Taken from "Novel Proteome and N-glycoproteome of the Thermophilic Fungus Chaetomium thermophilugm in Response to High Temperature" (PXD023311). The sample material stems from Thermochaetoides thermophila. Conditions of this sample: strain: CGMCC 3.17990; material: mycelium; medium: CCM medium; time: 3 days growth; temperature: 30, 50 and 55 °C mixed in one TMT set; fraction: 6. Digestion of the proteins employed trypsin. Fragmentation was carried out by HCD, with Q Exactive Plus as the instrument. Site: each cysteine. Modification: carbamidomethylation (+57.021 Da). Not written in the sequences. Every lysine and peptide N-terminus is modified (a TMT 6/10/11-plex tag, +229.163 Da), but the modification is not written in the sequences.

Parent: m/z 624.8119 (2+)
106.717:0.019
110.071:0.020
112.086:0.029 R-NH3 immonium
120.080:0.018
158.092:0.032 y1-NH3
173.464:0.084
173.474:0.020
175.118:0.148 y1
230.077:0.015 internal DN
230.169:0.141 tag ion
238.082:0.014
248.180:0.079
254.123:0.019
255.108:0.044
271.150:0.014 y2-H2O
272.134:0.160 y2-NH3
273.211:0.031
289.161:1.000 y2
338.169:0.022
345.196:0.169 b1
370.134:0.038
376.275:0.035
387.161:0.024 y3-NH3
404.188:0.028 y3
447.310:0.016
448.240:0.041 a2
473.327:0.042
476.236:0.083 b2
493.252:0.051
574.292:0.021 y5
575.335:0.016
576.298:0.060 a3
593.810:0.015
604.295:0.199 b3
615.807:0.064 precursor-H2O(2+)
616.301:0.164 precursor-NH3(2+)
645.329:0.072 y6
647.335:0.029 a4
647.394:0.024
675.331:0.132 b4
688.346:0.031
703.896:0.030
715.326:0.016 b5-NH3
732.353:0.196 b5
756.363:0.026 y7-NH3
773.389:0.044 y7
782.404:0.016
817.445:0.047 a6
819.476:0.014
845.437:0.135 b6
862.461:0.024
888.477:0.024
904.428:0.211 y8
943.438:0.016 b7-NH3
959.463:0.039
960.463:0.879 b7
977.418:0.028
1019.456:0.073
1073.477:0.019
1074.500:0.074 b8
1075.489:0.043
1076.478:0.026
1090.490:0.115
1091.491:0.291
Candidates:
  DMQAGLDNR [99%]
PTMs: only the fixed ones | Error: -3.1 ppm | Bonds covered: 8 of 8 | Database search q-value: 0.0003 | Measured neutral mass: 1247.609 Da | Residues the ladder does not order: none